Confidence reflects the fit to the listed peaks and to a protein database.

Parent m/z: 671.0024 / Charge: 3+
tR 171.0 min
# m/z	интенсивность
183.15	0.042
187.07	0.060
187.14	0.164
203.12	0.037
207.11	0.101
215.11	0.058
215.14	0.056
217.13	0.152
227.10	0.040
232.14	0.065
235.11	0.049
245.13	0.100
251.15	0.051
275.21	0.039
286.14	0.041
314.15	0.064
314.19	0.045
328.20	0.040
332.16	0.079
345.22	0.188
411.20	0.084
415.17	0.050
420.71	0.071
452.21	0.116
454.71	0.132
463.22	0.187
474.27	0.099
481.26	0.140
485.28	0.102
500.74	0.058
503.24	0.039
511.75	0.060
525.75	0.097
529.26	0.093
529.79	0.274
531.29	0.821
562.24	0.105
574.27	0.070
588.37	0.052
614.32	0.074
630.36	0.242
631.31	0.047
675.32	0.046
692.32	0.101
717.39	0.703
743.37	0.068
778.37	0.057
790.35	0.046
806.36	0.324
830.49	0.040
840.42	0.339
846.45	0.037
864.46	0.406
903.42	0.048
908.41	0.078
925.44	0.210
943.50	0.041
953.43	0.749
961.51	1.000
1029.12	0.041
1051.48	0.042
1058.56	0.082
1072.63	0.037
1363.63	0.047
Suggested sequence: FMLHYNFPPFSVGEIGR
Conf.: secure
Not ruled out: none close
Modifications: none; Elemental formula: C96H135N23O23S; Theoretical neutral mass: 2009.9822 Da; Mass error: +1.6 ppm; Share of listed intensity explained: 75%; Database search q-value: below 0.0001; From protein: Polyribonucleotide nucleotidyltransferase (pnp, Q8KBY3); Position in protein: 393-409; Taxon: Chlorobaculum tepidum; Measured neutral mass: 2009.985 Da; Residues whose order the peaks leave open: F1-H4, G16-R17
Labelled peaks: 187.07: int. GE; 207.11: int. FS-CO; 215.11: y2-NH3; 217.13: int. FP-CO; 232.14: y2; 235.11: int. FS; 245.13: int. FP; 251.15: int. LH; 286.14: int. VGE; 314.15: int. PFS-H2O; 328.20: y3-NH3; 332.16: int. PFS; 345.22: y3; 415.17: int. HYN; 474.27: y4; 481.26: y9²⁺; 525.75: b8²⁺; 529.26: b4; 529.79: y10²⁺; 531.29: y5; 562.24: int. HYNF; 574.27: b9²⁺; 630.36: y6; 692.32: b5; 717.39: y7; 778.37: a6; 806.36: b6; 846.45: y8-H2O; 864.46: y8; 925.44: a7; 943.50: y9-H2O; 953.43: b7; 961.51: y9; 1058.56: y10; 1363.63: b11-H2O

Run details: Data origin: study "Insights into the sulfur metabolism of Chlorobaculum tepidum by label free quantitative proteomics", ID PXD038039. The sample derives from Chlorobaculum tepidum TLS. Recorded for this sample: material: whole cell lysate; time: 20 hours post incubation. Digestion protease: trypsin. Method used for fragmentation: HCD.